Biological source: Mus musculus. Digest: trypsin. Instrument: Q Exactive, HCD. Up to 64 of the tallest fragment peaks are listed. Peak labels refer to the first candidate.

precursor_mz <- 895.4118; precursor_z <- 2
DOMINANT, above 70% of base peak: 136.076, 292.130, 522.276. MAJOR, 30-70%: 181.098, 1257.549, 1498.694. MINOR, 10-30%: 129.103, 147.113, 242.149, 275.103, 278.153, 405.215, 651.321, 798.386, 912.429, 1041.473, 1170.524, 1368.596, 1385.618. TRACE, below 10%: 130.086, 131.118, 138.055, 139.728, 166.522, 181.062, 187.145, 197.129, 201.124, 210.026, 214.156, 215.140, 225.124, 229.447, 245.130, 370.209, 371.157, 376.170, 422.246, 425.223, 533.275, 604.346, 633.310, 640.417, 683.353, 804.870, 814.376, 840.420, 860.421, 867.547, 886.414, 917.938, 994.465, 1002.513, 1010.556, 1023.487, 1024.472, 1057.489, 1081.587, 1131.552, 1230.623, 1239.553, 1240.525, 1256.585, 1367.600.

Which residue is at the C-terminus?
Lysine [K].

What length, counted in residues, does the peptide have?
14 residues in total.

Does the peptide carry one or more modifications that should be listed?
Yes: deamidation on Q6.

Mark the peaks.
147.11 y1
278.15 y2
425.22 y3
522.28 y4
651.32 y5
798.39 y6
912.43 y7
1041.47 y8
1170.52 y9
1257.55 y10
1385.62 y11
1498.69 y12
292.13 b2
405.22 b3
533.28 b4
129.10 y1-18
130.09 y1-17
633.31 y5-18
1239.55 y10-18
1240.53 y10-17
1367.60 y11-18
1368.60 y11-17
804.87 y13-18^2
275.10 b2-17
886.41 p-18^2
214.16 int(QL-28)
242.15 int(QL)
245.13 int(PF)
370.21 int(QLQ)
376.17 int(PFM)
136.08 immonium Y

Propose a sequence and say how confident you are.
1) YQLQSQ[Deamidated]ENFEPFMK (prob. 99%)